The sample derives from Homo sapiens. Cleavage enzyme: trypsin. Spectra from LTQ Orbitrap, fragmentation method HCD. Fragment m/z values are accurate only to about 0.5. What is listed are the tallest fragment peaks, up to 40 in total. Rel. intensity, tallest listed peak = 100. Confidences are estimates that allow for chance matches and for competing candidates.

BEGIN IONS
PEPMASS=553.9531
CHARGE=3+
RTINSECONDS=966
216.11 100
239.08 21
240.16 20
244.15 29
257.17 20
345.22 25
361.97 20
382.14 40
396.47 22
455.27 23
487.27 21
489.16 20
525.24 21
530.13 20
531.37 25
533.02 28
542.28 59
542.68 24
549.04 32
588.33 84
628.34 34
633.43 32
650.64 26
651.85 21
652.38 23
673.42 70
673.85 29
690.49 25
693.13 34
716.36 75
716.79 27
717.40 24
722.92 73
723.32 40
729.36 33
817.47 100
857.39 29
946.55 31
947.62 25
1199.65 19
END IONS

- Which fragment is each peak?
  - y3 +AVR, 345.22
- y5 +SV, 531.37
- y6 +G, 588.33
- y7 +K, 716.36
- y8 +T, 817.47
- y9 +E, 946.55
- y10 2+ +H, 542.28
- y10 3+, 361.97
- y12 2+ +FD, 673.42
- y13 2+ +V, 722.92
- y14 3+ +Q, 525.24
- b2 +SQ, 216.11
- y2-NH3, 257.17

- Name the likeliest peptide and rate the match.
  SQVFDHETKGSVAVR
ID confidence: 0.99
Other possibilities: n/a